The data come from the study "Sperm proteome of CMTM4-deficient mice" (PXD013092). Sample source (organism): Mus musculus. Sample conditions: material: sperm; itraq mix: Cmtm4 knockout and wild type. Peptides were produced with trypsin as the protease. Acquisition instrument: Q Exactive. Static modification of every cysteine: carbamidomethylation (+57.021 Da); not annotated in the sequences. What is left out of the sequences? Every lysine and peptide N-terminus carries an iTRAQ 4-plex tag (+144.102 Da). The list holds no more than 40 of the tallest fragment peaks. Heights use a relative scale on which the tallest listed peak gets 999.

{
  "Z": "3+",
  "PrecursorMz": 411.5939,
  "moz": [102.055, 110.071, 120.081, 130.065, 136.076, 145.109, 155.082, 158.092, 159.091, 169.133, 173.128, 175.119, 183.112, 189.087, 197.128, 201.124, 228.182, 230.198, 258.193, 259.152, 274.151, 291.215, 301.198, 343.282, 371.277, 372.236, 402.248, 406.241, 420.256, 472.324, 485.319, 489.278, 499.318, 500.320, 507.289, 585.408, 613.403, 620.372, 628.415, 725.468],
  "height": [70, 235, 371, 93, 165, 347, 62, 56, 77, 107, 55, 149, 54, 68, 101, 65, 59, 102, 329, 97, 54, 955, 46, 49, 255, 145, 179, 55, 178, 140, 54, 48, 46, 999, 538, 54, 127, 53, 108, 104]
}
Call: LIEILSEK
P(correct): 99%
Share of listed intensity explained: 67%
Bonds covered: 7 of 7
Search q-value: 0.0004
Taxon: Mus musculus
Measured neutral mass: 1231.760 Da
Stretches of unproven order: none
Assigned peaks: b3 500.320, y1 291.215, y3 507.289, intact tag 145.109, b1 258.193, b2 371.277, y2-18 402.248, y2 420.256, a3 472.324, b4 613.403, a1 230.198, Imm-E 102.055, int. LS 201.124, int. LS-28 173.128, int. LS-18 183.112, a4 585.408, y4 620.372, a2 343.282, y3-18 489.278